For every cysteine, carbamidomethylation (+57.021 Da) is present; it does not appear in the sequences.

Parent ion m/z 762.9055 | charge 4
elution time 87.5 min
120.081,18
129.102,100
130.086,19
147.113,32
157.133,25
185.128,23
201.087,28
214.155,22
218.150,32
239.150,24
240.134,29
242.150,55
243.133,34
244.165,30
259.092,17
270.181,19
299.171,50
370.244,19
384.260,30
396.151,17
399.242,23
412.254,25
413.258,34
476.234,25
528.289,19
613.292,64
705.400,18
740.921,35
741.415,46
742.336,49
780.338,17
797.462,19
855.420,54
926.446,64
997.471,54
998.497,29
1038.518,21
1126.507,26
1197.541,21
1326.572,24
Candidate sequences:
1) KQIELEKADIQLALEEAEAALEHEEAK 99%
Formula: C132H218N34O48
Calculated monoisotopic mass: 3047.5663 Da
Share of listed intensity explained: 64%
Backbone bonds with an ion: 12 of 26
Protein's organism: Homo sapiens
Observed mass: 3047.593 Da
Order not fixed by the main ion series: K1-I3, E4-E6, K7-D9, I10-L12, E15-A20
Ions assigned: 120.081 is b2-H2O^2 | 129.102 is y1-H2O | 130.086 is y1-NH3 | 147.113 is y1 | 157.133 is internal LA-CO | 185.128 is internal LA | 201.087 is internal EA | 214.155 is internal QI-CO | 218.150 is y2 | 239.150 is b2-H2O | 240.134 is b2-NH3 | 242.150 is internal QI | 243.133 is internal IE | 259.092 is internal EE | 370.244 is b3 | 396.151 is internal EHE | 476.234 is y4 | 528.289 is b9^2 | 613.292 is y5 | 705.400 is b12^2 | 740.921 is b13^2 | 741.415 is b6 | 742.336 is y6 | 797.462 is b14^2 | 855.420 is y7

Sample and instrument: Organism of origin: Homo sapiens. Recorded for this sample: clinical group: histologically normal; time: fetal; material: liver; extract: basic reversed-phase peptide fractionation; method: basic reversed-phase fractionation, LTQ Orbitrap Elite; fraction: 21. Proteins were proteolysed with trypsin. For these spectra the fragmentation method was HCD.